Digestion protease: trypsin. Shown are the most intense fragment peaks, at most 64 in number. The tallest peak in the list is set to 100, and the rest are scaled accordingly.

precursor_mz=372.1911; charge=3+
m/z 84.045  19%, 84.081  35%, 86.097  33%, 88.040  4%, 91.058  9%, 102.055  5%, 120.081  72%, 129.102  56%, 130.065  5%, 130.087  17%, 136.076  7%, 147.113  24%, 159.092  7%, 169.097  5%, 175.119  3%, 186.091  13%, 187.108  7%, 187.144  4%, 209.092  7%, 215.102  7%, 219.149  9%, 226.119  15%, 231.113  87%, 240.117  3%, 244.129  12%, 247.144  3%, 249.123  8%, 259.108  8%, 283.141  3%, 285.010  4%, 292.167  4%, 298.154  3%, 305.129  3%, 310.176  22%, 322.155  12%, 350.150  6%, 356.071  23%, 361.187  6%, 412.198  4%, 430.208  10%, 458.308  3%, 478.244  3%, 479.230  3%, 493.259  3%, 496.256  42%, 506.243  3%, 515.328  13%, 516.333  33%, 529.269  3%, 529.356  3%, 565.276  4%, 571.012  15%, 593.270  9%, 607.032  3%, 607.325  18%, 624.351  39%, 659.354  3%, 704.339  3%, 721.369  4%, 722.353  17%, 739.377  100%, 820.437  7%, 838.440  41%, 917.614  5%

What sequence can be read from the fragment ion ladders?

Neutral precursor mass: 1113.551 Da, from m/z 372.1911 at charge 3+.

From a start of water plus a proton (19.018), the y ions read from the C-terminal end:
y1 147.113: +128.095 = K
y2 310.176: +163.063 = Y
y3 496.256: +186.080 = W
y4 624.351: +128.095 = K
y5 739.377: +115.026 = D
y6 838.440: +99.063 = V
Last y ion to MH+: 276.12 = tentatively E + F, order unknown

Sequence with mass gaps: [276.12 Da]VDKWYK.

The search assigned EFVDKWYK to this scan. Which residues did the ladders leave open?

276.12 = EF (calculated 276.111)
Total: 1113.549 Da calculated, 1113.551 Da from the precursor.

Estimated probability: 99%
Explained peaks:
- imm E-H2O, 84.05
- imm K-NH3, 84.08
- imm D, 88.04
- a1, 102.06
- imm F, 120.08
- y1-H2O, 129.10
- y1-NH3, 130.09
- imm Y, 136.08
- y1, 147.11
- imm W, 159.09
- int VD-CO, 187.11
- int VD, 215.10
- int FV-CO, 219.15
- y3-NH3(2+), 240.12
- int DK, 244.13
- int FV, 247.14
- a2, 249.12
- b2-H2O, 259.11
- y2-H2O, 292.17
- y2, 310.18
- int WY-CO, 322.16
- int WY, 350.15
- y5-H2O(2+), 361.19
- int DKW, 430.21
- y3-H2O, 478.24
- y3-NH3, 479.23
- y7(2+), 493.26
- y3, 496.26
- int DKWY, 593.27
- y4-NH3, 607.33
- y4, 624.35
- y5-H2O, 721.37
- y5-NH3, 722.35
- y5, 739.38
- y6-H2O, 820.44
- y6, 838.44